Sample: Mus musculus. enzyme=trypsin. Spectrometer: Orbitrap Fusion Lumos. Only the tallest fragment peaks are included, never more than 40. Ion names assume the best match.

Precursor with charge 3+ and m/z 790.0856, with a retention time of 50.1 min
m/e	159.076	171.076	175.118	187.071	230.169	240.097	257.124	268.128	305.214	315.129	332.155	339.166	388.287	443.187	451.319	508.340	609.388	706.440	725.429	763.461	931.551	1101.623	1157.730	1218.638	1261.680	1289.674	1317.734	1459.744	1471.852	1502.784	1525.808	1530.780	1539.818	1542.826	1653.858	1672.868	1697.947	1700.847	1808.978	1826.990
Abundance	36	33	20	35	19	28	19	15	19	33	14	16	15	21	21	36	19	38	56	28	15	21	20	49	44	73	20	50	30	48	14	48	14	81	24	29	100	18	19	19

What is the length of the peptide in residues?
Length: 19 residues.

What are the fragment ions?
175.12 is y1, 725.43 is y7, 1157.73 is y8, 1471.85 is y11, 1697.95 is y13, 1826.99 is y14, 187.07 is b2, 315.13 is b3, 443.19 is b4, 1808.98 is y14-H2O, 159.08 is a2, 305.21 is whole tag

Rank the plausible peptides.
DAQQVEPEGQEK(tmtpro)PSPAVVR
Probability: 99%

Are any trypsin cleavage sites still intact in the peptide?
None were missed.

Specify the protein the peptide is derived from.
Protein PRRC2C (Prrc2c, Q3TLH4), residues 2082 to 2100.

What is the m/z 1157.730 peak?
The signal at m/z 1157.730 is annotated y8: the last 8 residues (KPSPAVVR), charge 1+.